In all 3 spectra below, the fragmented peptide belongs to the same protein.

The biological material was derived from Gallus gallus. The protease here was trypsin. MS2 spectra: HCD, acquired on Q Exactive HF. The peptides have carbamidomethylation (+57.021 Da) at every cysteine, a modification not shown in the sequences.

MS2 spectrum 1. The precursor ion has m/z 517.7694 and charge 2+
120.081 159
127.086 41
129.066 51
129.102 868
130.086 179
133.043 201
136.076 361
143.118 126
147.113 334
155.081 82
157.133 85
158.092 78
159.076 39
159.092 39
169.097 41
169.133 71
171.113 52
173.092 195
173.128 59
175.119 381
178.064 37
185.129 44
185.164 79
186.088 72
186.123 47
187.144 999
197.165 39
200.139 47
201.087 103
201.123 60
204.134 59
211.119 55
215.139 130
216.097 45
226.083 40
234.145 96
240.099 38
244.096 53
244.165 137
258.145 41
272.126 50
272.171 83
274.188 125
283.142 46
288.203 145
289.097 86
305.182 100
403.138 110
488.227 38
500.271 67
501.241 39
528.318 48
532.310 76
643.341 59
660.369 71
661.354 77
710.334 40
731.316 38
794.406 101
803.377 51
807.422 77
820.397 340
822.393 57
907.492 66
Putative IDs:
- TLCQNIASK (very strong, 99%)
Fragment ions:
129.102	y1-18
130.086	y1-17
133.043	immonium C(cam)
147.113	y1
187.144	a2
201.123	y4-17^2
215.139	b2
234.145	y2
258.145	y5-17^2
305.182	y3
403.138	internal-CQN
532.310	y5
643.341	y6-17
660.369	y6
803.377	y7-17
820.397	y7

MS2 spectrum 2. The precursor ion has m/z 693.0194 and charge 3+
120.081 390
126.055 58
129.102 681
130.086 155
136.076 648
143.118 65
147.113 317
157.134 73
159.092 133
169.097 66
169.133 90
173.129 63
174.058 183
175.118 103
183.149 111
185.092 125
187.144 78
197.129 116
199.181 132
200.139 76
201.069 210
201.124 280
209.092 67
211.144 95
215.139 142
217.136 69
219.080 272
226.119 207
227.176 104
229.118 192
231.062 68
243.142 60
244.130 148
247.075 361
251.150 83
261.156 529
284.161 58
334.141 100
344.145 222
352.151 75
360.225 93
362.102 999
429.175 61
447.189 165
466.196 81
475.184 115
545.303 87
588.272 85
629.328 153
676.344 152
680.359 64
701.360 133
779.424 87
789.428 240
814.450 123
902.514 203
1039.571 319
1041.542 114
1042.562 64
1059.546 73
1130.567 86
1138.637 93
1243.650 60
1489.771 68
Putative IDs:
- MDDLLTSYVHLLMNAVNK (very strong, 99%)
Fragment ions:
129.102	y1-18
130.086	y1-17
136.076	immonium Y
147.113	y1
187.144	internal-LT-28
197.129	internal-LT-18
199.181	internal-LL-28
201.124	internal-DL-28
215.139	internal-LT
219.080	a2
227.176	internal-LL
229.118	internal-DL
231.062	internal-DD
244.130	y2-17
247.075	b2
251.150	internal-HL
261.156	y2
334.141	internal-TSY-18
344.145	internal-DDL
352.151	internal-TSY
360.225	y3
362.102	b3
447.189	a4
475.184	b4
545.303	y5
588.272	b5
676.344	y6
701.360	b12^2
789.428	y7
902.514	y8
1039.571	y9
1138.637	y10
1489.771	y13

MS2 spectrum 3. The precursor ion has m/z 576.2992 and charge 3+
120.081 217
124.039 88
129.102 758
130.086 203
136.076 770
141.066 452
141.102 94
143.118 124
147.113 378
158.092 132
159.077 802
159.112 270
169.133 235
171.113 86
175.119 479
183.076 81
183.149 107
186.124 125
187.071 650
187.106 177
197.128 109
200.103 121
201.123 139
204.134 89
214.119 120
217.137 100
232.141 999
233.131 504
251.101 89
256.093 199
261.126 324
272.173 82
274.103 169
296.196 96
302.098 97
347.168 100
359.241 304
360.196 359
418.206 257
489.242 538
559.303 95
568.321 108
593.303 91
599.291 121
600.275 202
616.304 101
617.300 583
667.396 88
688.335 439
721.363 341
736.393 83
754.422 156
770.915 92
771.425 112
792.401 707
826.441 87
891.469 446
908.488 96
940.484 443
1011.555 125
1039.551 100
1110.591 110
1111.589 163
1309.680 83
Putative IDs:
- GESVSRPLNVAQAADGR (very strong, 99%)
Fragment ions:
143.118	internal-VA-28
158.092	y1-17
159.077	a2
159.112	internal-SV-28
171.113	internal-VA
175.119	y1
186.124	internal-NV-28
187.071	b2
187.106	internal-SV
200.103	internal-AQ
214.119	internal-NV
232.141	y2
256.093	b3-18
274.103	b3
347.168	y3
418.206	y4
489.242	y5
599.291	y6-18
600.275	y6-17
616.304	b6
617.300	y6
688.335	y7
770.915	y15^2
826.441	b8
940.484	b9
1011.555	a10
1039.551	b10
1110.591	b11
1111.589	y11
1309.680	b13

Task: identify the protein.
Myosin VIIB (MYO7B, A0A8V0ZXA1).